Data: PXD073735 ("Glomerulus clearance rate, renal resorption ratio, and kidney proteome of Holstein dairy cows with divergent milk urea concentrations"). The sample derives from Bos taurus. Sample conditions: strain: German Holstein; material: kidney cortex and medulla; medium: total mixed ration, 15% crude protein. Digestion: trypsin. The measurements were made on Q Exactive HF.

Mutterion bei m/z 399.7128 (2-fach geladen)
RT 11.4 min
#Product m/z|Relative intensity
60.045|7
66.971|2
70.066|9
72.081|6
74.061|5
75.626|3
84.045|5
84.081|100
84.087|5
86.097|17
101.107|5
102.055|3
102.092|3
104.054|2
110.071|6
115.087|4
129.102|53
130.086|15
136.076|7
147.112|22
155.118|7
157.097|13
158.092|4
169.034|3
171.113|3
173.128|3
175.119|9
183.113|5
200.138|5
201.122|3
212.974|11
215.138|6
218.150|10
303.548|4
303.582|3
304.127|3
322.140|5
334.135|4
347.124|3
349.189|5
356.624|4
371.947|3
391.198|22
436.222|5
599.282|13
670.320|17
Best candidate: KAYSMAK 99%
Modifications: none; Formula: C35H59N9O10S; Precursor error: +0.6 ppm; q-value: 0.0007; Species: Bos taurus
Fragment ions:
Imm-K-17: 84.081
y1-18: 129.102
prec-17^2: 391.198
y1: 147.112
y6: 670.320
y1-17: 130.086
y5: 599.282
y2: 218.150
Imm-Y: 136.076
Imm-S: 60.045
y4: 436.222
a1: 101.107
b2-17: 183.113
y3: 349.189
b2: 200.138
AYS internal: 322.140
y2-17: 201.122
AYS-18 internal: 304.127
Imm-M: 104.054